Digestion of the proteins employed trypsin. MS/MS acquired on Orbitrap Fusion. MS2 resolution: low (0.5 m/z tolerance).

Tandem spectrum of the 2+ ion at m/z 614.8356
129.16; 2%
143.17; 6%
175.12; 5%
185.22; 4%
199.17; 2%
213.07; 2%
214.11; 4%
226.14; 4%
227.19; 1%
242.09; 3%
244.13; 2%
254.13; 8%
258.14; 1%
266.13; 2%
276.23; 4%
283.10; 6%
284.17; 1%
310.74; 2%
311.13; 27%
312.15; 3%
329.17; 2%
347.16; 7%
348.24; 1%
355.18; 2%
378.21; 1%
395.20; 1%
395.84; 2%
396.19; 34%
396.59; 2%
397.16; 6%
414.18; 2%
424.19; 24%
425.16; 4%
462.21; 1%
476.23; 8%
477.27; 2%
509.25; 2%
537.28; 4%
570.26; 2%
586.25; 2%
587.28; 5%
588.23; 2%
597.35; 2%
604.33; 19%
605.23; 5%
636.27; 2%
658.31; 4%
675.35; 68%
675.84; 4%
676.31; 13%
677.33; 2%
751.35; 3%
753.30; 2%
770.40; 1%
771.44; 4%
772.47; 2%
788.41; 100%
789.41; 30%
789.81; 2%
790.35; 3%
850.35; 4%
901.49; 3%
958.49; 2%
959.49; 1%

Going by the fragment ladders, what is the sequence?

The precursor m/z of 614.8356 at charge 2+ translates to a neutral mass of 1227.657 Da.

Reading the y ions from the C-terminus, with water plus a proton (19.018) as the start:
y1 175.12: +156.10 = R
y2 276.23: +101.11 = T
y3 347.16: +70.93 = A
y4 476.23: +129.07 = E
y5 604.33: +128.10 = K/Q
y6 675.35: +71.02 = A
y7 788.41: +113.06 = L/I
y8 901.49: +113.08 = L/I
y9 958.49: +57.00 = G
Remaining mass between the last y ion and MH+: 270.17 = perhaps N + R (order unknown)

Reading, N- to C-terminus: [gap 270.17]GLLA(K/Q)EATR (unresolved stretches are given as masses). I and L are not distinguished.

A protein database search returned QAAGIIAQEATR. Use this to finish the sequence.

270.17: QAA, 270.133 by calculation
The peptide's calculated mass is 1227.657 Da.

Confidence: firm
Fragment matches: 175.12 [y1], 276.23 [y2], 347.16 [y3], 476.23 [y4], 604.33 [y5], 675.35 [y6], 788.41 [y7], 901.49 [y8], 958.49 [y9], 753.30 [b8], 586.25 [y5-H2O], 587.28 [y5-NH3], 658.31 [y6-NH3], 771.44 [y7-NH3], 254.13 [b3-NH3], 311.13 [b4-NH3], 424.19 [b5-NH3], 537.28 [b6-NH3], 425.16 [b5-NH3 isotope], 477.27 [y4 isotope], 588.23 [y5-NH3 isotope], 605.23 [y5 isotope], 772.47 [y7-NH3 isotope], 789.41 [y7 isotope], 959.49 [y9 isotope]